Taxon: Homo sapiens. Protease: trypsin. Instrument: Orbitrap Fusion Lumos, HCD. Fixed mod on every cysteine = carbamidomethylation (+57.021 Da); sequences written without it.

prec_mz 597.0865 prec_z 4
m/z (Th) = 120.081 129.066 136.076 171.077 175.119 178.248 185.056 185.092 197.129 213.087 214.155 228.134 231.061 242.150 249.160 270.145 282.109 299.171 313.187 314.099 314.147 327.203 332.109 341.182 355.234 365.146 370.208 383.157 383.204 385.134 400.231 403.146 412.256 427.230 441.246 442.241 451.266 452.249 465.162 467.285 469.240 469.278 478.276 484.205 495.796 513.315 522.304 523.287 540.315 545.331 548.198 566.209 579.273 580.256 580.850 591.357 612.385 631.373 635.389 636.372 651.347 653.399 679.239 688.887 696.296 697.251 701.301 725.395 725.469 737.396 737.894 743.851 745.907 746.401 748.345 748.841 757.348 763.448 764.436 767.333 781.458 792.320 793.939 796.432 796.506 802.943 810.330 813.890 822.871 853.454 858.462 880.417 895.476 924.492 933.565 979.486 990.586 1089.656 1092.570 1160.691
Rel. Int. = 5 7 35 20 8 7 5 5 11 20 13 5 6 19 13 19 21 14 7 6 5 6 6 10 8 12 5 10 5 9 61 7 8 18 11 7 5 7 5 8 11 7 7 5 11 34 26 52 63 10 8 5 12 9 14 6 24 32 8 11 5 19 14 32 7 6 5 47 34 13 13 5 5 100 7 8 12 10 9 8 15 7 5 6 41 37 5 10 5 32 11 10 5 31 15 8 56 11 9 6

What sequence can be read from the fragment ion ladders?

Precursor (4+) at m/z 597.0865: neutral mass 2384.317 Da.

y-ion series, C-terminus onward, starting at 19.018 (water plus a proton):
y1 175.119: +156.101 = R
y ion 400.231: +225.112 = a gap that fits P + Q (order open)
y ion 513.315: +113.084 = L/I
y ion 612.385: +99.070 = V
y ion 725.469: +113.084 = L/I
y ion 796.506: +71.037 = A
y ion 933.565: +137.059 = H
y ion 990.586: +57.021 = G
y ion 1089.656: +99.070 = V
y ion 1160.691: +71.035 = A
Last y ion to whole peptide (MH+): 1224.63 = a stretch of undetermined residues

b ions in order from the N-terminus, measured from a proton (1.007):
b2 242.150: +241.143 = a gap that fits L/I + Q (order open)
b3 355.234: +113.084 = L/I
b4 469.278: +114.044 = N
b5 540.315: +71.037 = A
b6 653.399: +113.084 = L/I
b7 781.458: +128.059 = Q

Between the cleavages of b 781.458 and y 1160.691, by the precursor mass: 444.18 = a stretch of undetermined residues

Putting the steps together: <241.143>LNALQ<444.18>AVGHALVL<225.112>R. This is not a full sequence. Mass does not tell L from I, so L stands for either.

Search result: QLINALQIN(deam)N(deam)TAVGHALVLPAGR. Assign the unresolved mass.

- QL: calculated 241.143, observed 241.143
- IN(deam)N(deam)T: calculated 444.186, observed 444.18
- PAG: calculated 225.111, observed 225.112
Total: 2384.318 Da calculated, 2384.317 Da from the precursor.

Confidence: near certain
Ion assignments: 746.401: y(15)++, 540.315: b(5), 400.231: y(4), 990.586: y(10), 523.287: b(5)-NH3, 796.506: y(8), 802.943: y(16)++, 513.315: y(5), 725.469: y(7), 688.887: y(14)++, 631.373: y(13)++, 522.304: b(5)-H2O, 612.385: y(6), 242.150: b(2), 653.399: b(6), 427.230: internal NALQ, 781.458: b(7), 933.565: y(9), 299.171: internal INA, 580.850: y(12)++, 737.894: y(15)-NH3++, 214.155: a(2), 737.396: y(15)-H2O++, 636.372: b(6)-NH3, 1089.656: y(11), 495.796: y(10)++, 858.462: y(17)-NH3++, 763.448: b(7)-H2O, 545.331: y(11)++, 764.436: b(7)-NH3, 175.119: y(1), 412.256: internal LINA, 635.389: b(6)-H2O, 355.234: b(3), 467.285: y(9)++, 313.187: internal ALQ, 452.249: b(4)-NH3, 469.278: b(4), 403.146: internal N(deam)N(deam)TA, 129.066: internal AG, 231.061: internal N(deam)N(deam), 332.109: internal N(deam)N(deam)T, 1160.691: y(12), 314.099: internal N(deam)N(deam)T-H2O, 451.266: b(4)-H2O, 793.939: y(16)-H2O++, 228.134: internal IN, 383.204: y(4)-NH3